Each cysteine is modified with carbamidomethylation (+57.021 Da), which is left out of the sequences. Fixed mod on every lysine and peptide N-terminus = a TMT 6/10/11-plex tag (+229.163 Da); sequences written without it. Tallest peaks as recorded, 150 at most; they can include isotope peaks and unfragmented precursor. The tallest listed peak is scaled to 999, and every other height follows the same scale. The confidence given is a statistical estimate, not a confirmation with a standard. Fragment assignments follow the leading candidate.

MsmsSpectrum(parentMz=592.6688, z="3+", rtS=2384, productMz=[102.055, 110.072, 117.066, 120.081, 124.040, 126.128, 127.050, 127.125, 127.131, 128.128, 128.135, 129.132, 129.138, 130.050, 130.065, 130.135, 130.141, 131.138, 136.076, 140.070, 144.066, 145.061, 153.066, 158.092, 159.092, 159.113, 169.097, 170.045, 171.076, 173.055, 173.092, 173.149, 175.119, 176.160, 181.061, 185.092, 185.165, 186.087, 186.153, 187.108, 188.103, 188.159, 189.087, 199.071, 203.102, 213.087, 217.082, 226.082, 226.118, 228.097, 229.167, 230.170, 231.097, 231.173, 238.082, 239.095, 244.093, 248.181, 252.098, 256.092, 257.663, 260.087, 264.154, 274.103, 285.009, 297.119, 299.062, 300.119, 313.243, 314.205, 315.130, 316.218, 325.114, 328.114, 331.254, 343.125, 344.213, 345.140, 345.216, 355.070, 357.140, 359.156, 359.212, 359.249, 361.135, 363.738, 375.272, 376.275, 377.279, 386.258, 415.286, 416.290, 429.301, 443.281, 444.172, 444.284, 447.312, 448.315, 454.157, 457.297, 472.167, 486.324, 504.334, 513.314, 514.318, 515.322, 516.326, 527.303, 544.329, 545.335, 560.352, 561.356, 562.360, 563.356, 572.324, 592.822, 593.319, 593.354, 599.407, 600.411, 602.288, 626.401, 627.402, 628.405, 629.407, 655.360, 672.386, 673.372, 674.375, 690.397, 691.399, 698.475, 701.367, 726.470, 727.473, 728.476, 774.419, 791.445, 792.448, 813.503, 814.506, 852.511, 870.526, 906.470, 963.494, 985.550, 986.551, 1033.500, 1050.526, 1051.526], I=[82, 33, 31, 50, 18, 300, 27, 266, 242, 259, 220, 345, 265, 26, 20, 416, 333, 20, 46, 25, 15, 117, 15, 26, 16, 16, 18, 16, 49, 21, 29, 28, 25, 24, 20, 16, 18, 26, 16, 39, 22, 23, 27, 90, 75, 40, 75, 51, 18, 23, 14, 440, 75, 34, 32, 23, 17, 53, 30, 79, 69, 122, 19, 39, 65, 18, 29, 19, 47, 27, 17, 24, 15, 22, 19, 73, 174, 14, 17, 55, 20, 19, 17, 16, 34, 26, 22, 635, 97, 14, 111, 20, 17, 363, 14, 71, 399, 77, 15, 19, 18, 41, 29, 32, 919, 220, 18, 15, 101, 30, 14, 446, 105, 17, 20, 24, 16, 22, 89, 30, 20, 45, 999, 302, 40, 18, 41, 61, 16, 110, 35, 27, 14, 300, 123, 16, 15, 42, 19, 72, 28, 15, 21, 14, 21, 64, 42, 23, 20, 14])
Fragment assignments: 376.275 y_1 +K, 447.312 y_2 +A, 561.356 y_3 +N, 690.397 y_4 +E, 791.445 y_5 +T, 906.470 y_6 +D, 963.494 y_7 +G, 1050.526 y_8 +S, 344.213 b_1 +N, 443.281 b_2 +V, 514.318 b_3 +A, 627.402 b_4 +L, 726.470 b_5 +V, 813.503 b_6 +S, 870.526 b_7 +G, 985.550 b_8 +D, 359.249 y_1-NH3, 429.301 y_2-H2O, 544.329 y_3-NH3, 672.386 y_4-H2O, 673.372 y_4-NH3, 774.419 y_5-NH3, 1033.500 y_8-NH3, 852.511 b_7-H2O, 316.218 a_1, 415.286 a_2, 486.324 a_3, 599.407 a_4, 698.475 a_5, 117.066 internal-SG-CO, 127.050 internal-SG-H2O, 145.061 internal-SG, 158.092 internal-NA-CO, 159.113 internal-VS-CO, 169.097 internal-VS-H2O, 173.055 internal-GD, 186.087 internal-NA, 187.108 internal-VS, 189.087 internal-DT-CO, 199.071 internal-DT-H2O, 203.102 internal-TE-CO, 213.087 internal-TE-H2O, 217.082 internal-DT, 226.082 internal-EN-H2O, 231.097 internal-TE, 244.093 internal-EN, 256.092 internal-GDT-H2O, 260.087 internal-SGD, 274.103 internal-GDT, 297.119 internal-ENA-H2O, 315.130 internal-ENA, 345.140 internal-TEN, 359.156 internal-VSGD, 361.135 internal-SGDT, 102.055 Imm-E, 230.170 cleaved tag, 126.128 reporter, 127.125 reporter, 127.131 reporter, 128.128 reporter, 128.135 reporter, 129.132 reporter, 129.138 reporter, 130.135 reporter, 130.141 reporter, 131.138 reporter, 231.173 cleaved tag iso1, 345.216 b_1 iso1, 377.279 y_1 iso1, 416.290 a_2 iso1, 444.284 b_2 iso1, 448.315 y_2 iso1, 515.322 b_3 iso1, 516.326 b_3 iso2, 545.335 y_3-NH3 iso1, 562.360 y_3 iso1, 600.411 a_4 iso1, 628.405 b_4 iso1, 629.407 b_4 iso2, 674.375 y_4-NH3 iso1, 691.399 y_4 iso1, 727.473 b_5 iso1, 728.476 b_5 iso2, 792.448 y_5 iso1, 814.506 b_6 iso1, 986.551 b_8 iso1, 1051.526 y_8 iso1
Best candidate: NVALVSGDTENAK 0.99
Chemical formula: C70[13C]8H132N18[15N]2O26 | Calculated mass: 1774.9831 Da | Precursor error: +0.8 ppm | Bonds covered: 12 of 12 | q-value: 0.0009 | Species: Homo sapiens | Neutral mass: 1774.985 Da | Residues the ladder does not order: none

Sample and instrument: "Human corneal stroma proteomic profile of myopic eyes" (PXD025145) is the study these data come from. Sampled organism(s): Homo sapiens. Lenticule stroma pooled, SDT lysis, FASP trypsin digestion, TMT labelling (6 channels), high-pH reversed-phase fractionation; nano-LC C18, Q Exactive positive mode, data-dependent top-10 HCD. Sample details: run type: fraction series; material: corneal stroma tissue (surgical lenticule); clinical group: myopia; tmt channels: low myopia (3 pools) and high myopia (3 pools); fraction: fraction 5. The digesting enzyme was trypsin. MS/MS on Q Exactive, fragmentation by HCD.